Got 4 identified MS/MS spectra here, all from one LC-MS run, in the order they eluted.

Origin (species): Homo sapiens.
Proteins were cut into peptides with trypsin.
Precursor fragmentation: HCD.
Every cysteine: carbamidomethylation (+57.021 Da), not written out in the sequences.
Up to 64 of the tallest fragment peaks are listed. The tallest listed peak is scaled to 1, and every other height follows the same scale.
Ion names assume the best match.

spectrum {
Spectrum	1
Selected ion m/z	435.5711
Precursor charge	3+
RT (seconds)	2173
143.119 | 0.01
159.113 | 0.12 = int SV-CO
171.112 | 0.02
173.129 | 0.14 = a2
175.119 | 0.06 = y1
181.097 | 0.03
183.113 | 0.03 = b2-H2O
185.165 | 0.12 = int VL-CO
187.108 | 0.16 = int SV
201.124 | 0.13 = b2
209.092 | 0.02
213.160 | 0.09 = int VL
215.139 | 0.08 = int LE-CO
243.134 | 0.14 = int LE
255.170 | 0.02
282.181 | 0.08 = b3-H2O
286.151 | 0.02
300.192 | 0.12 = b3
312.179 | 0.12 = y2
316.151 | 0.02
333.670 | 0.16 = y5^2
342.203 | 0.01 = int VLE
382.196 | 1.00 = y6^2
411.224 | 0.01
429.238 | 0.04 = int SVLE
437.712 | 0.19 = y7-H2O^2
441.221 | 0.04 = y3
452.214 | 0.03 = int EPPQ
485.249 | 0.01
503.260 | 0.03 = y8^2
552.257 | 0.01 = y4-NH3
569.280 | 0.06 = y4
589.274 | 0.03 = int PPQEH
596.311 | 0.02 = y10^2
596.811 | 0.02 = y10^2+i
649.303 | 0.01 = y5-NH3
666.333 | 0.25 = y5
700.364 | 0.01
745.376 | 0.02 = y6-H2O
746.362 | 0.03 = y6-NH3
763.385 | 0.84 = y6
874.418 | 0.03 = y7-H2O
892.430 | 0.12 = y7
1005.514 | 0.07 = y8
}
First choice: ISVLEPPQEHR [99%]
Mods: none | Chemical formula: C57H93N17O18 | Precursor error: +2.3 ppm | Source protein: Kinesin-like protein KIF2B (KIF2B, Q8N4N8) | Protein positions: 203-213

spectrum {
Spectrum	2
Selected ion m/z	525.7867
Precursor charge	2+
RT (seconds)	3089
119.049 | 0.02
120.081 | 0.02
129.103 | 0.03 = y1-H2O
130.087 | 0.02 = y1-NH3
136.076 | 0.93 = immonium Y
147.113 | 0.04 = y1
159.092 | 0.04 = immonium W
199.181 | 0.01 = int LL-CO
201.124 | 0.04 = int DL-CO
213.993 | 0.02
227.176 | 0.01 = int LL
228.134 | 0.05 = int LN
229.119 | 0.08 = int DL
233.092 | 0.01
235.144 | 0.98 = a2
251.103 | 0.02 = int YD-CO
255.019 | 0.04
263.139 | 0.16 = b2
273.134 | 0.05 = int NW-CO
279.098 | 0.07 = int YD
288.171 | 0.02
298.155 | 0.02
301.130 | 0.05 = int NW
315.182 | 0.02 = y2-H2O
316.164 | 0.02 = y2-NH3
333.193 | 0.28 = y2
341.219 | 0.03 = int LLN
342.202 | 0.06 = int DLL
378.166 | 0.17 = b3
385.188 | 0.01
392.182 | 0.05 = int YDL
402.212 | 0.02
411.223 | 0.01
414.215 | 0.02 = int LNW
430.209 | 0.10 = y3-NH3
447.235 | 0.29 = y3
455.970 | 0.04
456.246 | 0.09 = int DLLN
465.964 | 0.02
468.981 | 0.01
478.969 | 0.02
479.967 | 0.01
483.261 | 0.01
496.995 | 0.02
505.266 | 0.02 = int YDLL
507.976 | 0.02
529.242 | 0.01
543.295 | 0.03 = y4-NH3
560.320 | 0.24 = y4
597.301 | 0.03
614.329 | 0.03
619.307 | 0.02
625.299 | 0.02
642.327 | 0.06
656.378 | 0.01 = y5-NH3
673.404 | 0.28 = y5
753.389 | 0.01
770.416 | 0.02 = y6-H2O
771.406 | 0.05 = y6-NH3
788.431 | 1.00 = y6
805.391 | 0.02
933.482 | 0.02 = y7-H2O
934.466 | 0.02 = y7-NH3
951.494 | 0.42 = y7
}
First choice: VYDLLNWK [99%]
Mods: none | Chemical formula: C51H75N11O13 | Precursor error: +4.1 ppm | Source protein: Kinesin-like protein KIF2B (KIF2B, Q8N4N8) | Protein positions: 364-371

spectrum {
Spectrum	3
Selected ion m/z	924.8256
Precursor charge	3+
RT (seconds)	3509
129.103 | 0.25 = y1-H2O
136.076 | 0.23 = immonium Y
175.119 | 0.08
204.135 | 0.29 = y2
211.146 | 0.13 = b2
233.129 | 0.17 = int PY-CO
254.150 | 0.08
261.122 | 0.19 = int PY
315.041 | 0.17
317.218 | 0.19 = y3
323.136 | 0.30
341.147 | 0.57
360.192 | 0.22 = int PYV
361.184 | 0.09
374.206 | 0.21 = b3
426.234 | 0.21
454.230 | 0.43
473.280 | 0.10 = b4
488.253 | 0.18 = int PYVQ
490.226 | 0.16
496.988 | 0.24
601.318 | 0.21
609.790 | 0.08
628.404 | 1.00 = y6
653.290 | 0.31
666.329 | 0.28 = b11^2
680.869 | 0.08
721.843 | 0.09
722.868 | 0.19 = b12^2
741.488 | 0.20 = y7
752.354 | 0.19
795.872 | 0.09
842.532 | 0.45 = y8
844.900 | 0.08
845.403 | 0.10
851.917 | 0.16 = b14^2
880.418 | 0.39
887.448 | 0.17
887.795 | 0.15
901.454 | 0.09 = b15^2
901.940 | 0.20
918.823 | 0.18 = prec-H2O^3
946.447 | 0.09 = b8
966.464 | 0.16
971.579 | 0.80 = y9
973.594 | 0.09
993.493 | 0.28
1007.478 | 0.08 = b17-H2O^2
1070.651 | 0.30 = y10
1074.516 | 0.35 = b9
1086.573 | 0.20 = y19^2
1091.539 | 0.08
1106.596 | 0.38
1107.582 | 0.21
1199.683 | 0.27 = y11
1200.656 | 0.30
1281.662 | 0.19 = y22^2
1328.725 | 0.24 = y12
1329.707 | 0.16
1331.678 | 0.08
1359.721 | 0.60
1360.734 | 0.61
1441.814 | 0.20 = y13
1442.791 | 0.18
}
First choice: IPYVQSEEQKEIEEVETLPTLLGK [99%]
Mods: none | Chemical formula: C124H202N28O43 | Precursor error: +2.5 ppm | Source protein: Kinesin-like protein KIF2B (KIF2B, Q8N4N8) | Protein positions: 584-607

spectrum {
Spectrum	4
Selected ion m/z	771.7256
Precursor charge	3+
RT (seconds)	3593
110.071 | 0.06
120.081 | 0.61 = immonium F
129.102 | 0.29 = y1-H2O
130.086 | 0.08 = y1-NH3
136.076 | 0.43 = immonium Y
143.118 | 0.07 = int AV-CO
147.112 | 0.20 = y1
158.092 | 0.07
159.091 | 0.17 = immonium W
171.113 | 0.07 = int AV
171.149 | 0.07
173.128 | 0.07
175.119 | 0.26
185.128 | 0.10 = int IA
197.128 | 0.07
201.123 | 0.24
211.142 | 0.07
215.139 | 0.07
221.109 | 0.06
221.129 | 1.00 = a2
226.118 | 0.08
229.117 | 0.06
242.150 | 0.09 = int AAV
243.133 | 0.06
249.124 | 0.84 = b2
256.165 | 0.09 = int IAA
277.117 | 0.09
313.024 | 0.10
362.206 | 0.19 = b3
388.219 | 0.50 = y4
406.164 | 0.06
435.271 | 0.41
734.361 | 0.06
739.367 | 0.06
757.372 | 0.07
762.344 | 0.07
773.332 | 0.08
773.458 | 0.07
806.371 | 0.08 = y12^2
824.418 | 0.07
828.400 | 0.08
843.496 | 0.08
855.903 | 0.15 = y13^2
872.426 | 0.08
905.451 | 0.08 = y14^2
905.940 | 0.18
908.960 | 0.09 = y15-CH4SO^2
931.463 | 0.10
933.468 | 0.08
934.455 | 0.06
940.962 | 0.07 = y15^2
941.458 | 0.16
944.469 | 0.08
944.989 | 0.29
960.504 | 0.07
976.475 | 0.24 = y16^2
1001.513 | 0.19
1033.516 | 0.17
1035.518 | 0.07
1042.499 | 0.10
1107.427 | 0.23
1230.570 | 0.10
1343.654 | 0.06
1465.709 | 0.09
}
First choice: TFIAAVVM[+15.9949]YNFYRWFPSGK [90%]
Mods: oxidation on M8 | Chemical formula: C113H157N25O26S | Precursor error: +4.2 ppm | Source protein: Fanconi anemia group M protein (FANCM, Q8IYD8) | Protein positions: 118-136